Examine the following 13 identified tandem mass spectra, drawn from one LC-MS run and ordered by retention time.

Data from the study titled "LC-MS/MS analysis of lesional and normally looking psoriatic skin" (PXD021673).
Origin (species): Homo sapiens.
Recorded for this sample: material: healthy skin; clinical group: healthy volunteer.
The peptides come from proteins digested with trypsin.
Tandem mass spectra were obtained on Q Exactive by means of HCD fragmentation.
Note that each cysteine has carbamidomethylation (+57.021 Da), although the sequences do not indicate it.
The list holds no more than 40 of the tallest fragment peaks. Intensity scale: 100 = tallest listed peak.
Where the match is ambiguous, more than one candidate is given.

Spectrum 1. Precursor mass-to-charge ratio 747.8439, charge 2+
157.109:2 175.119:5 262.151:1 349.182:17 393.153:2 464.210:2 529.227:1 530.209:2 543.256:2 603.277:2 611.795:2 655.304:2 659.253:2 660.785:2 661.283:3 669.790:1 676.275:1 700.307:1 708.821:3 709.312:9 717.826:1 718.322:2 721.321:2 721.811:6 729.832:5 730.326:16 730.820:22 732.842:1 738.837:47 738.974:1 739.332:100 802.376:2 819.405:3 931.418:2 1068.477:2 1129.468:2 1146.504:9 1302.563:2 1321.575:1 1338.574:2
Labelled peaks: 175.119 (y1 +R); 262.151 (y2 +S); 349.182 (y3 +S); 464.210 (y4 +D); 819.405 (y7 +QAR); 543.256 (y9^2 +HE); 655.304 (y11^2 +SH); 676.275 (b6); 1146.504 (b10); 660.785 (b12^2 +SS); 157.109 (y1-H2O); 603.277 (y5-NH3); 802.376 (y7-NH3); 931.418 (y8-NH3); 1068.477 (y9-NH3); 393.153 (b4-NH3); 529.227 (b5-H2O); 530.209 (b5-NH3); 659.253 (b6-NH3); 1129.468 (b10-NH3); 1302.563 (b12-H2O); 738.837 (p-H2O^2); 739.332 (p-NH3^2); 661.283 (b12^2 13C)
First choice: QGSHHEQARDSSR
Estimated probability: 0.99
From protein: Filaggrin (FLG, P20930) | Observed mass: 1493.673 Da

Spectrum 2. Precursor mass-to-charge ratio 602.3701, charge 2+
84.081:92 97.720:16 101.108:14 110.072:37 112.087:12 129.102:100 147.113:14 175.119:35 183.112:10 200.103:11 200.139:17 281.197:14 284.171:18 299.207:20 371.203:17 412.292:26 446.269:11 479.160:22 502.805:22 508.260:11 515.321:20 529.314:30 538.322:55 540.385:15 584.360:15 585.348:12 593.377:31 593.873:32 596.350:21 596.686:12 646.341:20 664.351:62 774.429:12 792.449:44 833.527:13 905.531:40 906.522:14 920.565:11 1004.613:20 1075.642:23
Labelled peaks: 147.113 (y1 +K); 284.171 (y2 +H); 371.203 (y3 +S); 508.260 (y4 +H); 664.351 (y6 +GV); 792.449 (y7 +K); 905.531 (y8 +L); 502.805 (y9^2 +V); 1075.642 (y10 +A); 538.322 (y10^2); 200.139 (b2 +KA); 299.207 (b3 +V); 412.292 (b4 +L); 540.385 (b5 +K); 833.527 (b8 +GVH); 920.565 (b9 +S); 529.314 (b10^2 +H); 129.102 (y1-H2O); 646.341 (y6-H2O); 774.429 (y7-H2O); 183.112 (b2-NH3); 281.197 (b3-H2O); 101.108 (a1); 84.081 (immonium K-NH3); 110.072 (immonium H)
First choice: KAVLKGVHSHK
Estimated probability: 0.99
From protein: Large ribosomal subunit protein uL23 (RPL23A, P62750) | Observed mass: 1202.726 Da

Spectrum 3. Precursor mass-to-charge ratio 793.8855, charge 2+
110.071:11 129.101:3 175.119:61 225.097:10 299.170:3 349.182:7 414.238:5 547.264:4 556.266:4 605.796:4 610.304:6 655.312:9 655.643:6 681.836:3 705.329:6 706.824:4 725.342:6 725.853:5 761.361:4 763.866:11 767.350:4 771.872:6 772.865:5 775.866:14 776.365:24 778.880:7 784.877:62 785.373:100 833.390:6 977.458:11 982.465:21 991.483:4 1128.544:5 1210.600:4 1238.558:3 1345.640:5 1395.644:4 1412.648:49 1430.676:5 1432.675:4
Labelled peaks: 175.119 (y1 +R); 977.458 (y10); 681.836 (y14^2); 725.342 (y15^2 +S); 225.097 (b2 +HS); 610.304 (b6); 556.266 (b12^2); 1210.600 (b13 +V); 605.796 (b13^2); 1412.648 (b15 +SD); 706.824 (b15^2); 1345.640 (y14-NH3); 1432.675 (y15-NH3); 547.264 (b12-H2O^2); 784.877 (p-H2O^2); 785.373 (p-NH3^2); 110.071 (immonium H)
First choice: HSATGRGQASSAVSDR
Estimated probability: 0.90
From protein: Filaggrin (FLG, P20930) | Observed mass: 1585.756 Da

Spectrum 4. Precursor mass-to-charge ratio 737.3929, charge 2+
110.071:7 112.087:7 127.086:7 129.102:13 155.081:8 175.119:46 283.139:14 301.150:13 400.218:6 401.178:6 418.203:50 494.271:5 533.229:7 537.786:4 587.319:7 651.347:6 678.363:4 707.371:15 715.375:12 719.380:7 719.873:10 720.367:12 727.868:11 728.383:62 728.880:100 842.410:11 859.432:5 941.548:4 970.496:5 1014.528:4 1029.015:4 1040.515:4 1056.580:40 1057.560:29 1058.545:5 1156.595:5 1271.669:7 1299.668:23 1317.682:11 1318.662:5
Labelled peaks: 175.119 (y1 +R); 418.203 (y3 +NE); 533.229 (y4 +D); 859.432 (y7 +GIR); 494.271 (y8^2 +K); 537.786 (y9^2 +S); 587.319 (y10^2 +V); 651.347 (y11^2 +Q); 301.150 (b3 +ATQ); 400.218 (b4 +V); 941.548 (b9); 1056.580 (b10 +D); 1299.668 (b12 +NE); 401.178 (y3-NH3); 842.410 (y7-NH3); 970.496 (y8-NH3); 1156.595 (y10-NH3); 155.081 (b2-H2O); 283.139 (b3-H2O); 1271.669 (a12); 728.383 (p-H2O^2); 728.880 (p-NH3^2); 112.087 (immonium R-NH3)
First choice: ATQVSKGIRDNER
Estimated probability: 0.99
Observed mass: 1472.771 Da

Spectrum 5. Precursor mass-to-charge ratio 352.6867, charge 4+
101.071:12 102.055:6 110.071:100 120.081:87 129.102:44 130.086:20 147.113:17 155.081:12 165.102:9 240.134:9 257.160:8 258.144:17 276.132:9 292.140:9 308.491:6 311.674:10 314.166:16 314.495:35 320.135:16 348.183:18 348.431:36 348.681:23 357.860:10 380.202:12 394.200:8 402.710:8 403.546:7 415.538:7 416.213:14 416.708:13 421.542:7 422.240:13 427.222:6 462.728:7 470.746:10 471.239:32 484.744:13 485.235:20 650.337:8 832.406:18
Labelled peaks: 147.113 (y1 +K); 422.240 (y3 +FQ); 357.860 (y8^3); 403.546 (y9^3 +H); 427.222 (y10^3 +A); 129.102 (y1-H2O); 130.086 (y1-NH3); 257.160 (y2-H2O); 258.144 (y2-NH3); 470.746 (y7-H2O^2); 471.239 (y7-NH3^2); 320.135 (b3-NH3); 832.406 (b7-NH3); 416.213 (b7-H2O^2); 416.708 (b7-NH3^2); 484.744 (b8-H2O^2); 485.235 (b8-NH3^2); 101.071 (a1); 348.183 (p-H2O^4); 348.431 (p-NH3^4); 276.132 (internal-FQ); 102.055 (immonium E); 110.071 (immonium H); 120.081 (immonium F); 348.681 (p-NH3^4 13C)
First choice: QAHLRNEHFQK
Estimated probability: 0.99
From protein: Desmoplakin (DSP, P15924) | Observed mass: 1406.718 Da

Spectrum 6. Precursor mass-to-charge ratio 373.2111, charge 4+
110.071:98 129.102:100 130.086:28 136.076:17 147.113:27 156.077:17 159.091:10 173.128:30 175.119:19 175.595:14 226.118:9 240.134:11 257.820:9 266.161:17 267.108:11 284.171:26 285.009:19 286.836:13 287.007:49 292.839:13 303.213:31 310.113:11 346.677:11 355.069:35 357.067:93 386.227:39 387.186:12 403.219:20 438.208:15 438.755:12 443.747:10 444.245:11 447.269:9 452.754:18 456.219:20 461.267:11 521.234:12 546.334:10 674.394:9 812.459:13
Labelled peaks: 147.113 (y1 +K); 284.171 (y2 +H); 456.219 (y4 +GD); 461.267 (b8^2); 129.102 (y1-H2O); 130.086 (y1-NH3); 266.161 (y2-H2O); 438.208 (y4-H2O); 240.134 (b2-H2O); 346.677 (b6-NH3^2); 403.219 (b7-NH3^2); 452.754 (b8-NH3^2); 310.113 (internal-GDH); 110.071 (immonium H)
First choice: KEHTGRLVIGDHK
Estimated probability: 0.90
From protein: Small acidic protein (SMAP, O00193) | Observed mass: 1488.815 Da

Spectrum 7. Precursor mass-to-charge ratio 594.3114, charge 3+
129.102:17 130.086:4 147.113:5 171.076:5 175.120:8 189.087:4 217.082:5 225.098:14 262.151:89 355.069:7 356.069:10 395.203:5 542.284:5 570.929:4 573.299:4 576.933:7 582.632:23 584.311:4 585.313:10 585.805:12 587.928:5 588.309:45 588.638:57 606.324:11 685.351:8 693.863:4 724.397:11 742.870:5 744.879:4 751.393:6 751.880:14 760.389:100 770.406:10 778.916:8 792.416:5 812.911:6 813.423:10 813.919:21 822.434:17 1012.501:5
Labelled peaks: 175.120 (y1 +R); 262.151 (y2 +S); 693.863 (y13^2); 778.916 (y15^2 +GI); 822.434 (y16^2 +S); 225.098 (b2 +HS); 395.203 (b4 +GI); 760.389 (b15^2); 685.351 (y13-NH3^2); 770.406 (y15-NH3^2); 813.423 (y16-H2O^2); 813.919 (y16-NH3^2); 751.880 (b15-NH3^2); 588.309 (p-H2O^3); 588.638 (p-NH3^3)
First choice: HSGIPRGQASSAVRDSR
Estimated probability: 0.90
From protein: Filaggrin (FLG, P20930) | Observed mass: 1779.912 Da

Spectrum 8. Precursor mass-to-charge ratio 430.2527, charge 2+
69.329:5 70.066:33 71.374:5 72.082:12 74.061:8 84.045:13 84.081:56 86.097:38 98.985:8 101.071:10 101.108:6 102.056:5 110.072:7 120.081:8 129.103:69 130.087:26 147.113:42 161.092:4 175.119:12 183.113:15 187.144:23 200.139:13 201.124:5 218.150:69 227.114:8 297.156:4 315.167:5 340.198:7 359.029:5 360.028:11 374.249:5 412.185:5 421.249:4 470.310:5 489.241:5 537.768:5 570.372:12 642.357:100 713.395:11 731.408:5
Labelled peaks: 147.113 (y1 +K); 218.150 (y2 +A); 470.310 (b4); 642.357 (b6 +GD); 713.395 (b7 +A); 129.103 (y1-H2O); 130.087 (y1-NH3); 200.139 (y2-H2O); 201.124 (y2-NH3); 315.167 (y3-H2O); 227.114 (b2-NH3); 340.198 (b3-NH3); 421.249 (p-H2O^2); 84.081 (immonium K-NH3); 86.097 (immonium L/I); 101.108 (immonium K)
First choice: SRLLGDAK
Estimated probability: 0.90
From protein: Transforming growth factor-beta-induced protein ig-h3 (TGFBI, Q15582) | Observed mass: 858.491 Da

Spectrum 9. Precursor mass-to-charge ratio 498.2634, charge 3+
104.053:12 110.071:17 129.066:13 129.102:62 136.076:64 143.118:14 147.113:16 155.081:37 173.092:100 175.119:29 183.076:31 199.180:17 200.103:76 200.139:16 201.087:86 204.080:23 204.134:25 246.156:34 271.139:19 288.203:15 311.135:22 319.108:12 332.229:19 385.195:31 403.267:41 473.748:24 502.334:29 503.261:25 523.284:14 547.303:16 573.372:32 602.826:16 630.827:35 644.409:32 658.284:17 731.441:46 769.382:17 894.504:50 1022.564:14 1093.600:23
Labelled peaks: 147.113 (y1 +K); 204.134 (y2 +G); 332.229 (y3 +K); 403.267 (y4 +A); 502.334 (y5 +V); 573.372 (y6 +A); 644.409 (y7 +A); 731.441 (y8 +S); 894.504 (y9 +Y); 1022.564 (y10 +Q); 1093.600 (y11 +A); 547.303 (y11^2); 201.087 (b2 +AE); 129.102 (y1-H2O); 183.076 (b2-H2O); 173.092 (a2); 200.103 (internal-AQ); 200.139 (internal-AK); 271.139 (internal-AQA); 136.076 (immonium Y)
First choice: AEAQAQYSAAVAKGK
Estimated probability: 0.99
From protein: Inter-alpha-trypsin inhibitor heavy chain H4 (ITIH4, Q14624) | Observed mass: 1491.768 Da

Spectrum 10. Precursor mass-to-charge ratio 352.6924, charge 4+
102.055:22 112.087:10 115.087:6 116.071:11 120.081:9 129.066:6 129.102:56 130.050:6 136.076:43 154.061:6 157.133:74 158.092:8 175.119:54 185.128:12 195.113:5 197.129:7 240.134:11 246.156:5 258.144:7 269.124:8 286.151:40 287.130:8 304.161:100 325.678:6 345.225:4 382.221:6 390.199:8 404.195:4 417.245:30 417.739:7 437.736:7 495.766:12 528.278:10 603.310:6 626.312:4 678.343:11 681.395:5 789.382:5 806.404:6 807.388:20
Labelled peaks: 175.119 (y1 +R); 304.161 (y2 +E); 417.245 (y3 +I); 185.128 (b2 +AI); 158.092 (y1-NH3); 286.151 (y2-H2O); 287.130 (y2-NH3); 528.278 (y4-H2O); 603.310 (y9-H2O^2); 681.395 (b6-H2O); 157.133 (a2); 240.134 (internal-KE-H2O); 258.144 (internal-KE); 102.055 (immonium E); 112.087 (immonium R-NH3); 136.076 (immonium Y)
First choice: AIKEKEYEIER
Estimated probability: 0.90
From protein: Desmoplakin (DSP, P15924) | Observed mass: 1406.740 Da

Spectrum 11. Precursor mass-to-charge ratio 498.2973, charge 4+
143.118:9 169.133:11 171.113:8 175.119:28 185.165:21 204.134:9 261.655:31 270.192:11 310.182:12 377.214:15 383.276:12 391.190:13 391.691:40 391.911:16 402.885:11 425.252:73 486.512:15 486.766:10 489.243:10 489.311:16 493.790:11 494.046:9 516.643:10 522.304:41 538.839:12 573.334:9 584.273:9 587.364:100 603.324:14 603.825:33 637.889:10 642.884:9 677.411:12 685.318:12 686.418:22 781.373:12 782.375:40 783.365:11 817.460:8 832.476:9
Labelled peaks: 175.119 (y1 +R); 538.839 (y10^2); 587.364 (y11^2 +P); 391.911 (y11^3); 637.889 (y12^2 +T); 686.418 (y13^2 +P); 425.252 (b5); 522.304 (b6 +P); 261.655 (b6^2); 310.182 (b7^2 +P); 817.460 (b9 +PT); 832.476 (y8-NH3); 677.411 (y13-H2O^2); 494.046 (p-NH3^4); 143.118 (internal-LG-CO); 171.113 (internal-LG); 270.192 (internal-RL)
First choice: KGPAAPPPTPVKPPRLGPGR
Estimated probability: 0.90
From protein: Caveolae-associated protein 3 (CAVIN3, Q969G5) | Observed mass: 1989.160 Da

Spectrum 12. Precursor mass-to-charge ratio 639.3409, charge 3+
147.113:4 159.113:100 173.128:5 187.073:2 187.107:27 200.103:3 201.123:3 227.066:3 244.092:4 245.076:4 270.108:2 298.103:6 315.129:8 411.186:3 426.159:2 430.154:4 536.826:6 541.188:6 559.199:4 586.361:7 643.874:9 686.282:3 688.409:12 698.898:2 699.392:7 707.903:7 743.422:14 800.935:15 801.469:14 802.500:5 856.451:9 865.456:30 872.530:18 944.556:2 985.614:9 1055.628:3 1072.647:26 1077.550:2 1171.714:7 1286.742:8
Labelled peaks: 147.113 (y1 +K); 688.409 (y6); 872.530 (y8 +AL); 985.614 (y9 +L); 1072.647 (y10 +S); 536.826 (y10^2); 1171.714 (y11 +V); 586.361 (y11^2); 1286.742 (y12 +D); 643.874 (y12^2); 707.903 (y13^2 +Q); 743.422 (y14^2 +A); 800.935 (y15^2 +D); 865.456 (y16^2 +E); 187.107 (b2 +SV); 1055.628 (y10-NH3); 698.898 (y13-H2O^2); 699.392 (y13-NH3^2); 856.451 (y16-H2O^2); 159.113 (a2); 173.128 (internal-SL-CO); 187.073 (internal-DA); 200.103 (internal-AQ); 201.123 (internal-SL); 227.066 (internal-ED-H2O); 244.092 (internal-QD); 245.076 (internal-ED); 315.129 (internal-DAQ); 430.154 (internal-DAQD)
First choice: SVEDAQDVSLALTQRGVK
Estimated probability: 0.99
From protein: Collagen alpha-3(VI) chain (COL6A3, P12111) | Observed mass: 1915.001 Da

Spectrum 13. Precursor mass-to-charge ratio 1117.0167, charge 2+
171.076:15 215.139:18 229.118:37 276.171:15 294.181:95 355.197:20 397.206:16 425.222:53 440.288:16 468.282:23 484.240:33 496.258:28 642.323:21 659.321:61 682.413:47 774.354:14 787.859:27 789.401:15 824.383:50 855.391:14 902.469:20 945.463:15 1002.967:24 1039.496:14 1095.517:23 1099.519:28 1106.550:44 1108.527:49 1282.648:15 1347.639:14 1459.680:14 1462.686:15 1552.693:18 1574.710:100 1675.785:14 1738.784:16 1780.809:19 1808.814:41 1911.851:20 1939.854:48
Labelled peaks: 294.181 (y2 +FK); 425.222 (y3 +M); 496.258 (y4 +A); 659.321 (y5 +Y); 774.354 (y6 +D); 1347.639 (y12); 824.383 (y14^2 +WN); 1002.967 (y17^2 +LED); 229.118 (b2 +VE); 1099.519 (b9); 1459.680 (b13); 1574.710 (b14 +D); 787.859 (b14^2); 1808.814 (b16 +YA); 1939.854 (b17 +M); 276.171 (y2-H2O); 1780.809 (a16); 1911.851 (a17)
First choice: VELEDWNGRTSTADYAMFK
Estimated probability: 0.99
From protein: Fibrinogen gamma chain (FGG, P02679) | Observed mass: 2232.019 Da